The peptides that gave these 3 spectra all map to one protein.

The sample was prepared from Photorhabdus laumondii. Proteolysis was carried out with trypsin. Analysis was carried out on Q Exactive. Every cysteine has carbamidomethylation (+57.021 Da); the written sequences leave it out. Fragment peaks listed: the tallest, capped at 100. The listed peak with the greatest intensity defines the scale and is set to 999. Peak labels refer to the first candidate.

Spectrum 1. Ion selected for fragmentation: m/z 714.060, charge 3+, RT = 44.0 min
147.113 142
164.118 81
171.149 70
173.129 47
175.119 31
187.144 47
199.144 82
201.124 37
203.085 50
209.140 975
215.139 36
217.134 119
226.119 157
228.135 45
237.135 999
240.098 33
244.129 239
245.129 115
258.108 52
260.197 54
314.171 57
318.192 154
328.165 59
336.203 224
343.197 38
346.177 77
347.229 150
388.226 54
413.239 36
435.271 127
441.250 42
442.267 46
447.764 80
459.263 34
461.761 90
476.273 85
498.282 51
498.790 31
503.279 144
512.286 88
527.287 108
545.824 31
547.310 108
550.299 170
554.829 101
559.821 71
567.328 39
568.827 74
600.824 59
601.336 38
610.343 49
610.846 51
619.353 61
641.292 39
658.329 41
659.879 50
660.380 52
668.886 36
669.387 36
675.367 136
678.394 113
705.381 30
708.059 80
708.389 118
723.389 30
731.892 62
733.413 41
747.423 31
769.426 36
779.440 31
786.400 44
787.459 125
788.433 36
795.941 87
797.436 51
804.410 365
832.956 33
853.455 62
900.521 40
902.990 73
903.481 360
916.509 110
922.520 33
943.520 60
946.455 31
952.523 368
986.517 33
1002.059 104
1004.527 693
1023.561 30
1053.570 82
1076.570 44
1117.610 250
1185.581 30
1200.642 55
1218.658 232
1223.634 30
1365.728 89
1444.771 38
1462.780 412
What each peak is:
y1	147.113
y2	260.197
y3	347.229
y4	476.273
y5	547.310
y6	675.367
y7	804.410
y8	903.481
y9	1004.527
y10	1117.610
y11	1218.658
y12	1365.728
y13	1462.780
y13++	731.892
y14++	795.941
y15++	853.455
y16++	902.990
y17++	952.523
y18++	1002.059
b2	237.135
b3	336.203
b4	435.271
b5	550.299
b6	678.394
b7++	388.226
b8	922.520
b8++	461.761
b9	1023.561
b9++	512.286
b10++	568.827
b11++	619.353
b12++	668.886
b13++	733.413
b14++	797.436
b15++	832.956
y7-H2O	786.400
y9-H2O	986.517
y11-H2O	1200.642
y11-H2O++	600.824
y13-H2O	1444.771
y17-H2O++	943.520
b3-H2O	318.192
b6-H2O	660.380
b9-H2O++	503.279
b10-H2O++	559.821
b11-H2O++	610.343
b12-H2O++	659.879
b14-H2O++	788.433
a2	209.140
precursor-H2O+++	708.059
precursor-NH3+++	708.389
VV-CO internal	171.149
TV-CO internal	173.129
TI-CO internal	187.144
VV internal	199.144
TV internal	201.124
TI internal	215.139
PF-CO internal	217.134
EQ-H2O internal	240.098
DK internal	244.129
PF internal	245.129
EQ internal	258.108
VVD internal	314.171
PFT-H2O internal	328.165
VDK internal	343.197
PFT internal	346.177
VVVD internal	413.239
VVDK internal	442.267
PFTI internal	459.263
y11-H2O++ 13C	601.336
b11-H2O++ 13C	610.846
b12++ 13C	669.387
Possible sequences:
* HVVVDKPFTITVEQAESLK (prob. 99%)
Probably co-isolated: GAVFHEGLSLIER (2+, m/z 714.39): y1 175.119, b3 228.135, y7 787.459, y8 916.509, y9 1053.570

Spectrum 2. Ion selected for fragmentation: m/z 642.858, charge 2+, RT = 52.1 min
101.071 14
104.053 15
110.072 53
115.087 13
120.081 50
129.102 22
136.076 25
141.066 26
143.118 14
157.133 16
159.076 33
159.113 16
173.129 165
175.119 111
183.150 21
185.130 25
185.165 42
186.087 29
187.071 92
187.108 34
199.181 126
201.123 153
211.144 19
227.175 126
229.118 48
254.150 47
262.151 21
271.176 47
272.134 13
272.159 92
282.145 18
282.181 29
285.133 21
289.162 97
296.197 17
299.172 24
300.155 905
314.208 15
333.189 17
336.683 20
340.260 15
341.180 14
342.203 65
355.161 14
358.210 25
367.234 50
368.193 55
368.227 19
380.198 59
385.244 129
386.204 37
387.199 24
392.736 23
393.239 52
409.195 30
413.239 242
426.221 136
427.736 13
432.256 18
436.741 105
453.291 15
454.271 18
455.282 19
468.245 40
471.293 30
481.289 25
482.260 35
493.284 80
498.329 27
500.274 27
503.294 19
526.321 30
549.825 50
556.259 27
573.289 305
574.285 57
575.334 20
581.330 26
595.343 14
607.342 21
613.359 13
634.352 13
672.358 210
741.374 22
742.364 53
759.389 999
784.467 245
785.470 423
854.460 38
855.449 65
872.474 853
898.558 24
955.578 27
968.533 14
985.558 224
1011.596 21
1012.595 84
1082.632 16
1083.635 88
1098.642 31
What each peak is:
y1	175.119
y2	289.162
y3	426.221
y4	573.289
y5	672.358
y5++	336.683
y6	759.389
y6++	380.198
y7	872.474
y7++	436.741
y8	985.558
y8++	493.284
y9	1098.642
y9++	549.825
y10++	607.342
b2	187.071
b3	300.155
b4	413.239
b5	526.321
b6	613.359
y2-NH3	272.134
y3-NH3	409.195
y4-NH3	556.259
y6-H2O	741.374
y6-NH3	742.364
y7-H2O	854.460
y7-NH3	855.449
y7-H2O++	427.736
y8-NH3	968.533
b3-H2O	282.145
b6-H2O	595.343
a2	159.076
a3	272.159
a4	385.244
a5	498.329
SV-CO internal	159.113
SV internal	187.108
LL-CO internal	199.181
LL internal	227.175
DL internal	229.118
FH internal	285.133
LLS-H2O internal	296.197
LLS internal	314.208
LLL internal	340.260
DLL internal	342.203
DLLL internal	455.282
imm H	110.072
imm F	120.081
y4 13C	574.285
Possible sequences:
* ADLLLSVFHNR (prob. 99%)
Probably co-isolated: SLAGGLPLAAVTGR (2+, m/z 641.88): b2 201.123, y3 333.189, b5 386.204, y4 432.256, y5 503.294, y8 784.467, y11 1011.596, y12 1082.632

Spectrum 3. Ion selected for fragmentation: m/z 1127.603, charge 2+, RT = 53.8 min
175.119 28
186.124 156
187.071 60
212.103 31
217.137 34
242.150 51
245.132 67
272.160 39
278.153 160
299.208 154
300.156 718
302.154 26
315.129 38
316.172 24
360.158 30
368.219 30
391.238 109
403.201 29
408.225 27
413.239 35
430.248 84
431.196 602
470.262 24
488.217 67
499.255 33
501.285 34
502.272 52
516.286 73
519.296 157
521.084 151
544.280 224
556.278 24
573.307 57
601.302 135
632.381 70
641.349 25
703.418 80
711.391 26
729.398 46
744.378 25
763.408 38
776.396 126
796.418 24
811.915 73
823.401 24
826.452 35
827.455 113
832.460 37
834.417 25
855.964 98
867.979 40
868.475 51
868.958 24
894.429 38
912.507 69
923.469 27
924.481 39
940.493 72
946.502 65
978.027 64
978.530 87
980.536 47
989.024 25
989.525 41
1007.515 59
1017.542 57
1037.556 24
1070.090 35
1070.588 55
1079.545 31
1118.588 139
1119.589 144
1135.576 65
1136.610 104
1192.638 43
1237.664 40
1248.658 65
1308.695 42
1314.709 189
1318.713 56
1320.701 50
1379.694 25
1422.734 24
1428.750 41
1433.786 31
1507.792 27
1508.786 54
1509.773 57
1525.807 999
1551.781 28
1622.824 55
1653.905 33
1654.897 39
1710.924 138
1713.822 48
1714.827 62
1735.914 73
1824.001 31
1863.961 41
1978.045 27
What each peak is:
y2	278.153
y3	391.238
y4	519.296
y5	632.381
y6	703.418
y7	832.460
y8	946.502
y9	1017.542
y10	1118.588
y12	1314.709
y13	1428.750
y14	1525.807
y14++	763.408
y15	1653.905
y15++	827.455
y16	1710.924
y16++	855.964
y17	1824.001
y17++	912.507
y18++	978.027
y20++	1070.090
b2	187.071
b3	300.156
b4	431.196
b5	544.280
b6	601.302
b7	729.398
b8	826.452
b9	940.493
b11	1136.610
b12	1237.664
b13	1308.695
b14	1422.734
b15	1551.781
b15++	776.396
b16	1622.824
b16++	811.915
b17	1735.914
b18	1863.961
b19++	989.024
y4-H2O	501.285
y4-NH3	502.272
y14-H2O	1507.792
y14-NH3	1508.786
b7-H2O	711.391
b9-NH3	923.469
b11-NH3	1119.589
a3	272.160
a4	403.201
a5	516.286
a6	573.307
GK internal	186.124
PN internal	212.103
IM-CO internal	217.137
IQ internal	242.150
IM internal	245.132
LGK internal	299.208
MLG internal	302.154
ANE internal	315.129
AIM internal	316.172
PNPV internal	408.225
MLGK internal	430.248
y18++ 13C	978.530
b19++ 13C	989.525
y20++ 13C	1070.588
y14-NH3 13C	1509.773
y15 13C	1654.897
Possible sequences:
* DAIMLGKPNPVTANEAIQIMK (prob. 99%)

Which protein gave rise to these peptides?
Oxidoreductase (GPY51_03850, A0A6L9JGR5).

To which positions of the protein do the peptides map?
HVVVDKPFTITVEQAESLK (90-108), ADLLLSVFHNR (114-124), DAIMLGKPNPVTANEAIQIMK (308-328).

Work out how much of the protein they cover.
They cover 51 of 345 residues (15%).